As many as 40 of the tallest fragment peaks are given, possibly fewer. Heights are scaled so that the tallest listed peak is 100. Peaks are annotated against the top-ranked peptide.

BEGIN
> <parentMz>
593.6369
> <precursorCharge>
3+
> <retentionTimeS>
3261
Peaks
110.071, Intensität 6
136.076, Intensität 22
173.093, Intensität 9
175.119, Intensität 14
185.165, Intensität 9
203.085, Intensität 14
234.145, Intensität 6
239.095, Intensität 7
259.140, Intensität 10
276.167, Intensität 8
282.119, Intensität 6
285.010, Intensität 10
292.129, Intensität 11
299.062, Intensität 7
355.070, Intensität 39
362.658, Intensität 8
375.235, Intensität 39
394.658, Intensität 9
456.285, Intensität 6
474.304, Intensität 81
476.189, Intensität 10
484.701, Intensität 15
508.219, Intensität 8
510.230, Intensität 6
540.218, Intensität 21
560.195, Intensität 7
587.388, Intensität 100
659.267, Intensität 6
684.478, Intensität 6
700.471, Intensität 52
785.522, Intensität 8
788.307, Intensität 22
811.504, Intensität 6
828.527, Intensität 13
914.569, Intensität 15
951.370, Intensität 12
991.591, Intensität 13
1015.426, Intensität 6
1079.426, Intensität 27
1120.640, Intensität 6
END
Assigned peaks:
y1: 175.119
y2: 276.167
y3: 375.235
y4: 474.304
y5: 587.388
y6: 700.471
y7: 828.527
y8: 991.591
y9: 1120.640
b5: 560.195
b6: 659.267
b7: 788.307
b7²⁺: 394.658
b8: 951.370
b8²⁺: 476.189
b9: 1079.426
b9²⁺: 540.218
y2-NH3: 259.140
y7-NH3: 811.504
b9-CH4SO: 1015.426
internal SGH: 282.119
internal YQ: 292.129
imm. H: 110.071
imm. Y: 136.076
Leading candidate: M[Oxidation]MSGHVEYQILVVTR - fair, 65%; or MM[Oxidation]SGHVEYQILVVTR - speculative, 35%
The peaks do not settle the modification site.
Protein: HCLS1-binding protein 3 (HS1BP3, Q53T59)

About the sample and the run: The sample was obtained from Homo sapiens. Protein cleavage by trypsin. Peptide fragmentation: HCD.